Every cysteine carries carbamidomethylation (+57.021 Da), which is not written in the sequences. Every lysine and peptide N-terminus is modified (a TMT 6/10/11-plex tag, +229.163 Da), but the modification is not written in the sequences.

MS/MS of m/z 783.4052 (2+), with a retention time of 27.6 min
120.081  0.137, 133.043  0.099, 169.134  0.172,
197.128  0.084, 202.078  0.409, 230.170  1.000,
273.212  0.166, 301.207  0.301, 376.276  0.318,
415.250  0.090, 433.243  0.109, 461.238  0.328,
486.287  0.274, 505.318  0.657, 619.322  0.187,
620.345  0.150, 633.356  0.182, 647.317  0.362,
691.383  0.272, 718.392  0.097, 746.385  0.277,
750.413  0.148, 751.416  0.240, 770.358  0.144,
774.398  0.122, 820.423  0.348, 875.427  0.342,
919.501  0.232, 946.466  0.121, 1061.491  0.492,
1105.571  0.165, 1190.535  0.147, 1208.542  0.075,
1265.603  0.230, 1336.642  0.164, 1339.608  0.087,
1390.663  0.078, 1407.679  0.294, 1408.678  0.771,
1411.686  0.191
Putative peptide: ACWVEADEK
Assignment confidence: confident, 99%
Modifications: only the fixed ones; Elemental formula: C63[13C]8H110N14[15N]2O21S; Calculated mass: 1564.7961 Da; Intensity explained: 65%; Bonds covered: 8 of 8; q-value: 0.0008; Measured neutral mass: 1564.796 Da
Identified fragments:
230.170: cleaved tag
505.318: y2+
1061.491: b7+
647.317: b3+
820.423: y5+
875.427: b5+
461.238: b2+
376.276: y1+
301.207: b1+
746.385: b4+
691.383: y4+
919.501: y6+
1265.603: y8+
619.322: a3+
273.212: a1+
1105.571: y7+
620.345: y3+
1190.535: b8+
774.398: precursor-H2O++
946.466: b6+
433.243: a2+
133.043: imm(C(cam))
718.392: a4+

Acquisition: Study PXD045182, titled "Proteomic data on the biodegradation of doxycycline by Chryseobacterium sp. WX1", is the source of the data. Species of origin: Chryseobacterium sp. P567. Protease used: trypsin. Mass spectrometer Orbitrap Exploris 480, fragmentation HCD.